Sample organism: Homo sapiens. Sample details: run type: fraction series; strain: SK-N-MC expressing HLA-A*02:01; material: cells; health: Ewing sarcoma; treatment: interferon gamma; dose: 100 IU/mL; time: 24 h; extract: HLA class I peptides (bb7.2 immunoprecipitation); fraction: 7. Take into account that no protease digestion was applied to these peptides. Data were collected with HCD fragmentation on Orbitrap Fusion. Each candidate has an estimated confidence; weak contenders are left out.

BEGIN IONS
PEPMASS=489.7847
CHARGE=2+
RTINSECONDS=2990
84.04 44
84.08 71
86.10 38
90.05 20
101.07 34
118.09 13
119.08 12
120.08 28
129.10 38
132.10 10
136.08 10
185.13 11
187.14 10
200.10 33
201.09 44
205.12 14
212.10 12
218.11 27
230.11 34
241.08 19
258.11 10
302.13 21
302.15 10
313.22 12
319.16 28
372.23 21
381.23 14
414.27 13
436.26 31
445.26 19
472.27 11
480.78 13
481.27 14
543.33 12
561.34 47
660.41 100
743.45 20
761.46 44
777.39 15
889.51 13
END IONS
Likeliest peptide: KLATFVTQA
Match probability: 0.99
Not ruled out: none close
Modifications: none
Chemical formula: C45H75N11O13
Calculated mass: 977.5546 Da
Matched intensity: 83%
Bond coverage: 6 of 8
Explained peaks: y1 at 90.05, y2 at 218.11, y3 at 319.16, b3 at 313.22, b4 at 414.27, b5 at 561.34, b6 at 660.41, b7 at 761.46, b7++ at 381.23, b8 at 889.51, b8++ at 445.26, y2-H2O at 200.10, y2-NH3 at 201.09, y3-NH3 at 302.13, b5-H2O at 543.33, b7-H2O at 743.45, b7-H2O++ at 372.23, b8-H2O++ at 436.26, precursor-H2O++ at 480.78, precursor-NH3++ at 481.27, LA internal at 185.13, TQ-H2O internal at 212.10, TQ internal at 230.11, immonium Q-NH3 at 84.04, immonium K-NH3 at 84.08, immonium L/I at 86.10, immonium Q at 101.07, immonium F at 120.08